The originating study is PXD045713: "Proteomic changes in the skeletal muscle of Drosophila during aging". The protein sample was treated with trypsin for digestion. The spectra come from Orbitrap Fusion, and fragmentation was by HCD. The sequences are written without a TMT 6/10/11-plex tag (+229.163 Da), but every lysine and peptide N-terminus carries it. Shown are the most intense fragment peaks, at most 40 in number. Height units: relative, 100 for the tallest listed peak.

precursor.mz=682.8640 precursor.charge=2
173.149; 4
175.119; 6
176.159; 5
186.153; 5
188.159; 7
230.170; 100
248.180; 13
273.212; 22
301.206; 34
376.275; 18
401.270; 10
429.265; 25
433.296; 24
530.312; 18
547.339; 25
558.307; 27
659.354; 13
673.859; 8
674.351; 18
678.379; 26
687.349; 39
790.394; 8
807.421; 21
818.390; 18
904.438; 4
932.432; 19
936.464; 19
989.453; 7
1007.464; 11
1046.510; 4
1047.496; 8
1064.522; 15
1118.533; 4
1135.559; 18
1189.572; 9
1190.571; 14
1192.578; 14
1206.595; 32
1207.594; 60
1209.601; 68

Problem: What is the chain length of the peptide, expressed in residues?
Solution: Its length is 8 residues.

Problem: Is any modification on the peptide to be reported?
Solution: No, none.

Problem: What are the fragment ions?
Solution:
376.275: y1
433.296: y2
547.339: y3
678.379: y4
807.421: y5
936.464: y6
1064.522: y7
301.206: b1
429.265: b2
558.307: b3
687.349: b4
818.390: b5
932.432: b6
989.453: b7
790.394: y5-NH3
1046.510: y7-H2O
1047.496: y7-NH3
273.212: a1
401.270: a2
530.312: a3
659.354: a4
904.438: a6
673.859: p-H2O++
674.351: p-NH3++
230.170: tag ion

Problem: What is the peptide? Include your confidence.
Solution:
#1 AQEEMNGK (very high, 99%)

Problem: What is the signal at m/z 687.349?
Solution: m/z 687.349 is labelled b4, which refers to the first 4 residues (AQEE), charge 1+.

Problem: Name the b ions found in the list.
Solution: b1, b2, b3, b4, b5, b6 and b7.

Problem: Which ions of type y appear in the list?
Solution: y1, y2, y3, y4, y5, y6 and y7.